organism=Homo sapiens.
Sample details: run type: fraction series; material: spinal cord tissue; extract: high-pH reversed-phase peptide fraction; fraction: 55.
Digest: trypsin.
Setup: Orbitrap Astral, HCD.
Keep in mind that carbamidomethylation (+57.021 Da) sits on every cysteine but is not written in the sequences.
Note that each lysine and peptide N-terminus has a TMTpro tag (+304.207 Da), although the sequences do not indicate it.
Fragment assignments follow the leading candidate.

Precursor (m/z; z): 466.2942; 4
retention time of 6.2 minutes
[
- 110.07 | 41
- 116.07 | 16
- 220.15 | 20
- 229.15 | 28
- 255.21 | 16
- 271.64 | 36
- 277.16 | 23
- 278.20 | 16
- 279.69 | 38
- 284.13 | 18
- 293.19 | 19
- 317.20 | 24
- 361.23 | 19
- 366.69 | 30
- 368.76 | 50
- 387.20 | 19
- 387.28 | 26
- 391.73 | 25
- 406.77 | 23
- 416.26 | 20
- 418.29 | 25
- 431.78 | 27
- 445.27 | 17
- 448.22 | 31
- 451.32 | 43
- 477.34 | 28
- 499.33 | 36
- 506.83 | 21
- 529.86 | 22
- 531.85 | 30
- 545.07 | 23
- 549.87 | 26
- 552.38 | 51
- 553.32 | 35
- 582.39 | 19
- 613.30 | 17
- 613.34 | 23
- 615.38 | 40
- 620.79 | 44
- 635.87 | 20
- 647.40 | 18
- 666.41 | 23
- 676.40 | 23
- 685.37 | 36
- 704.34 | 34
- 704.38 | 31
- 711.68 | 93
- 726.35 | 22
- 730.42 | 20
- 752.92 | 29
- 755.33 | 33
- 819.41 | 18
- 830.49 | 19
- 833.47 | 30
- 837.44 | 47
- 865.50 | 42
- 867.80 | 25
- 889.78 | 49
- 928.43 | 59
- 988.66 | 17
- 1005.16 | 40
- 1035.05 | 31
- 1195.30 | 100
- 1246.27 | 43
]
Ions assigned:
416.26  y3 +QLR
553.32  y4 +H
277.16  y4++
666.41  y5 +I
865.50  y7 +QA
499.33  b3++ +KFL
110.07  H immonium
Interpretation: KFLQAIHQLR - 90%
Elemental formula: C74[13C]14H146N20[15N]4O19; Explained intensity: 11%; Bonds covered: 4 of 9; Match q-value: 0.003; Observed mass: 1861.148 Da